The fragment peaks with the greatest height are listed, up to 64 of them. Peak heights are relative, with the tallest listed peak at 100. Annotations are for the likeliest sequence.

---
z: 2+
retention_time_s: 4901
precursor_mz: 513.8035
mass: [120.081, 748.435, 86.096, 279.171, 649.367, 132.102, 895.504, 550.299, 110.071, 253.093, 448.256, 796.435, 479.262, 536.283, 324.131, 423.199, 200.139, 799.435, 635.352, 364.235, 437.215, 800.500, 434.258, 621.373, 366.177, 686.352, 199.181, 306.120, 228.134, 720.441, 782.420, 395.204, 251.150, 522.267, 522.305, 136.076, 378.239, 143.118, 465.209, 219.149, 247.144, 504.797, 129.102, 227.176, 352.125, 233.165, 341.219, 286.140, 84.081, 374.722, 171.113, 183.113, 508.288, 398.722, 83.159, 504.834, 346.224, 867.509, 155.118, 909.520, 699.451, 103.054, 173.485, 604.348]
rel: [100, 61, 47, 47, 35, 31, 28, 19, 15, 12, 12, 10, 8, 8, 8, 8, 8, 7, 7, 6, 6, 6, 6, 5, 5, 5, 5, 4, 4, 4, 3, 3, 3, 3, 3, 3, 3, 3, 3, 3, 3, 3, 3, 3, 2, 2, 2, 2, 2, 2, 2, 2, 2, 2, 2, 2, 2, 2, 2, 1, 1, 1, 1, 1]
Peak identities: 132.102 y1, 279.171 y2, 378.239 y3, 227.176 b2, 364.235 b3, 479.262 b4, 550.299 b5, 649.367 b6, 748.435 b7, 374.722 b7²⁺, 895.504 b8, 448.256 b8²⁺, 782.420 y7-H2O, 346.224 b3-H2O, 199.181 a2, 522.305 a5, 621.373 a6, 720.441 a7, 867.509 a8, 504.797 p-H2O²⁺, 143.118 internal AV-CO, 171.113 internal AV, 219.149 internal VF-CO, 247.144 internal VF, 251.150 internal LH, 253.093 internal HD, 286.140 internal DAV, 324.131 internal HDA, 366.177 internal LHD, 423.199 internal HDAV, 437.215 internal LHDA, 86.096 immonium L/I, 110.071 immonium H, 120.081 immonium F
Call: ILHDAVVFL (prob. 0.99)
Molecular formula: C50H79N11O12
Calculated monoisotopic mass: 1025.5910 Da
Error: +1.4 ppm
Bond coverage: 7 of 8
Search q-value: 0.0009
From protein: Histone-lysine N-methyltransferase 2A (KMT2A, Q03164)
Position in protein: 3722-3730
Species: Homo sapiens
Measured neutral mass: 1025.592 Da
Order not fixed by the main ion series: none

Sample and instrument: The material is from Homo sapiens. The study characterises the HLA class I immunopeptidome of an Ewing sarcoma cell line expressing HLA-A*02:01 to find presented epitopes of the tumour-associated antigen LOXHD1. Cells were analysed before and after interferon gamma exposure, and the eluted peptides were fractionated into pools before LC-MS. Measurement was carried out with no protease digestion. Peptides were fragmented with HCD and the spectra were recorded on Orbitrap Fusion.